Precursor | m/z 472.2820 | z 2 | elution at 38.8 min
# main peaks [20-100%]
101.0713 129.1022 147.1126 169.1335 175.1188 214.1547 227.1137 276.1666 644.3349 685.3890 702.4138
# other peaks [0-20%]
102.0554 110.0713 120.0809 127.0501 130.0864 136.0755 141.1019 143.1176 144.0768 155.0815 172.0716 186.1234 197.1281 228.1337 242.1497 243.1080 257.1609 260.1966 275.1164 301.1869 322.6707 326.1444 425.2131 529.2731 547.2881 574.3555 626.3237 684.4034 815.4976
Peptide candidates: {"[+57.0215]-ALQNTVLK": "80%", "none of these": "20%"}
Matched peaks:
- a(1), 101.0713
- y(1)-H2O, 129.1022
- y(1)-NH3, 130.0864
- y(1), 147.1126
- a(2), 214.1547
- b(2), 242.1497
- QN internal, 243.1080
- y(2), 260.1966
- y(5), 574.3555
- y(6)-H2O, 684.4034
- y(6)-NH3, 685.3890
- y(6), 702.4138
- y(7), 815.4976

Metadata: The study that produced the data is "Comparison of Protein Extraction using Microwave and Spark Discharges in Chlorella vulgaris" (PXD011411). The sample material stems from Chlorella vulgaris. Recorded for this sample: material: whole cells; treatment: spark discharge; extract: pellet; time: directly processed. enzyme=trypsin. Note that the data were acquired on Q Exactive with HCD fragmentation.